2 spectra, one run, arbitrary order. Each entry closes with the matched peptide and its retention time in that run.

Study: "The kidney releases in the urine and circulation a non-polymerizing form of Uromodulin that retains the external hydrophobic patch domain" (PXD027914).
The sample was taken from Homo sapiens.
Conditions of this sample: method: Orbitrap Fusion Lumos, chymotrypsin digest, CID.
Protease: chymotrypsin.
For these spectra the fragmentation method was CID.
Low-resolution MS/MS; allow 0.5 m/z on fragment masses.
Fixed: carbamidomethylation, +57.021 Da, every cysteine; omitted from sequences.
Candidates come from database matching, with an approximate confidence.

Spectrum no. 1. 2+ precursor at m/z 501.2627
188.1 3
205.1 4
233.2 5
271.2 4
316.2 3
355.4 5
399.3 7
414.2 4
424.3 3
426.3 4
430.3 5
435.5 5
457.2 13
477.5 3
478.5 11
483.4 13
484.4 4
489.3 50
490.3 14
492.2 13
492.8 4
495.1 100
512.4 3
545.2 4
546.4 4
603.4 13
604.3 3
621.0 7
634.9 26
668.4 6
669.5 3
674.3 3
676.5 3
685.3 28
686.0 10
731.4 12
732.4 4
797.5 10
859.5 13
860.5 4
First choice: AAGAQLREW
Reliability: confident
Lower-ranked matches: nothing close
Fragment annotation: y1-17 (188.1); y1 (205.1); b4 (271.2); y2-18 (316.2); b5 (399.3); y7^2 (430.3); y3 (490.3); parent-18^2 (492.2); b6 (512.4); y4 (603.4); y4+i (604.3); b7 (668.4); b7+i (669.5); y5 (731.4); y5+i (732.4); b8 (797.5); y7 (859.5); y7+i (860.5)
RT (min): 29.1

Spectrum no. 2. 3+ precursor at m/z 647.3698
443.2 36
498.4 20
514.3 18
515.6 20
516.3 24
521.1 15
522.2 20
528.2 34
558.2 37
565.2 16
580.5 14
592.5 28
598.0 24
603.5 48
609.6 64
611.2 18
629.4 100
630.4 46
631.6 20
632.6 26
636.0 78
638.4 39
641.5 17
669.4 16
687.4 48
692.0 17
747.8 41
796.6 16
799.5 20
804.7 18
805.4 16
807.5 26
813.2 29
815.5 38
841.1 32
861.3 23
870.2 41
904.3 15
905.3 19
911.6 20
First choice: NSNNQKIVNLKEKVAQL
Reliability: confident
Lower-ranked matches: nothing close
Fragment annotation: y9^2 (522.2); y5 or b5 (558.2); y15^3 (580.5); y16^3 (609.6); parent-18^3 (641.5); y6-18 or b6-17 (669.4); y6 (687.4); b12^2 or y12^2 (692.0); b14-18^2 (796.6); b7 (799.5); b14^2 (805.4); y14^2 (813.2); y7 (815.5); b15^2 (841.1); y15^2 (870.2)
RT (min): 36.5